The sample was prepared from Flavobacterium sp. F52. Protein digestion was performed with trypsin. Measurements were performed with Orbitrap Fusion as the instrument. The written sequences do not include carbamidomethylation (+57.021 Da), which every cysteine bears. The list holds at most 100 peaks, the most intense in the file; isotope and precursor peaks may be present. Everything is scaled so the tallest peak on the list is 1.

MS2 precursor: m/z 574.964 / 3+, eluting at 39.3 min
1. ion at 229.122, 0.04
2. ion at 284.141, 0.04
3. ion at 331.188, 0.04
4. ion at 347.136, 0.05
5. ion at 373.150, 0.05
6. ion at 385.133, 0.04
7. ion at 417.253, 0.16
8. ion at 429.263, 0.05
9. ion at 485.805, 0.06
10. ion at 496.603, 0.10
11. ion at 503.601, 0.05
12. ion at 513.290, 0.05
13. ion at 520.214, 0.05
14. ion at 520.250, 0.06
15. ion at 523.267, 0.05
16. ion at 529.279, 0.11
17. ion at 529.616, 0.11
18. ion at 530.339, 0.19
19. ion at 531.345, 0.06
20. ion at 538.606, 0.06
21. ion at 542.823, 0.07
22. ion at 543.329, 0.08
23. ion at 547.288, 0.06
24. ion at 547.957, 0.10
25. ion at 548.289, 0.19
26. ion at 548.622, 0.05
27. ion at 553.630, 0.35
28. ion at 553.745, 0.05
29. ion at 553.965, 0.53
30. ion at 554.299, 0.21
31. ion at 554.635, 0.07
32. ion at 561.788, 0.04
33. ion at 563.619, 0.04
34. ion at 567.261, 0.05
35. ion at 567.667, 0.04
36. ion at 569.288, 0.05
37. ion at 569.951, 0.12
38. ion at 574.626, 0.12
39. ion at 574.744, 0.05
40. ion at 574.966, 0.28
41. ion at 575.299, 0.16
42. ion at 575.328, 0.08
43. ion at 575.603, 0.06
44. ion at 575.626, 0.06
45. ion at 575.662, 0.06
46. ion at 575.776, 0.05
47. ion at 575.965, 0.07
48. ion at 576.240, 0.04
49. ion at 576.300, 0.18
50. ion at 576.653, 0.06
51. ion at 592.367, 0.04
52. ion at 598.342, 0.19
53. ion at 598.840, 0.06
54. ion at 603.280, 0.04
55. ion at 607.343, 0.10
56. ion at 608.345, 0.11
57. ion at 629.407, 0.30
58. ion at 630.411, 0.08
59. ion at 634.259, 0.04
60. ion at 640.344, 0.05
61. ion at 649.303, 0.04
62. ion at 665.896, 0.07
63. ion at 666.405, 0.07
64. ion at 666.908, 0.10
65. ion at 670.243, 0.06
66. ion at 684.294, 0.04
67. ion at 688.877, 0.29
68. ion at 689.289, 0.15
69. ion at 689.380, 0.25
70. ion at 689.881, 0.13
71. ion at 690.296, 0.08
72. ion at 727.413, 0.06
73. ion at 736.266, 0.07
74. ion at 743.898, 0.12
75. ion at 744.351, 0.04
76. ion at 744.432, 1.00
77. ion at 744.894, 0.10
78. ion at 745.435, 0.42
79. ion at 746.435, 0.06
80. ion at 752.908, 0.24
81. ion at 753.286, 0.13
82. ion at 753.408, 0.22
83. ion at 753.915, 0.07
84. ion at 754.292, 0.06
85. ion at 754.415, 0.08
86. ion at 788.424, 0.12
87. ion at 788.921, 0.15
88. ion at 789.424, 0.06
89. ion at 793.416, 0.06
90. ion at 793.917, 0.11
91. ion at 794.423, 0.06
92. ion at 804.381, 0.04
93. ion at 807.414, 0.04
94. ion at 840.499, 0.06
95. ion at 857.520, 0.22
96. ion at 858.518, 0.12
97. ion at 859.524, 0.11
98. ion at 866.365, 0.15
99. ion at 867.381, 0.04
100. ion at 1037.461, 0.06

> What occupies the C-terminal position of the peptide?
Arginine [R].

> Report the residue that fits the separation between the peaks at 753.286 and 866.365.
They sit 113.079 apart, and that matches leucine or isoleucine (L/I) (residue mass 113.084).

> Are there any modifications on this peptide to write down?
Yes. What should be reported: oxidation on M1.

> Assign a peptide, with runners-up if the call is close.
{"M(ox)AQYENLLDVLNKR": "almost certain, 99%"}

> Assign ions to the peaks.
417.253  y3
530.339  y4
629.407  y5
744.432  y6
857.520  y7
429.263  y7++
485.805  y8++
542.823  y9++
607.343  y10++
688.877  y11++
752.908  y12++
788.424  y13++
347.136  b3
753.286  b6
866.365  b7
727.413  y6-NH3
840.499  y7-NH3
598.342  y10-H2O++
743.898  y12-H2O++
689.289  b6-CH4SO
736.266  b6-NH3
553.630  parent-CH4SO+++
569.288  parent-NH3+++
574.966  parent+++
531.345  y4 isotope
543.329  y9++ isotope
553.965  parent-CH4SO+++ isotope
554.299  parent-CH4SO+++ 2nd isotope
554.635  parent-CH4SO+++ 3rd isotope
575.299  parent+++ isotope
598.840  y10-H2O++ isotope
630.411  y5 isotope
689.380  y11++ isotope
689.881  y11++ 2nd isotope
690.296  b6-CH4SO isotope
745.435  y6 isotope
746.435  y6 2nd isotope
753.408  y12++ isotope
753.915  y12++ 2nd isotope
754.292  b6 isotope
754.415  y12++ 3rd isotope
788.921  y13++ isotope
789.424  y13++ 2nd isotope
858.518  y7 isotope
859.524  y7 2nd isotope

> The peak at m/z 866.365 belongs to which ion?
m/z 866.365 is assigned as b7, that is, the first 7 residues (MAQYENL), charge 1+.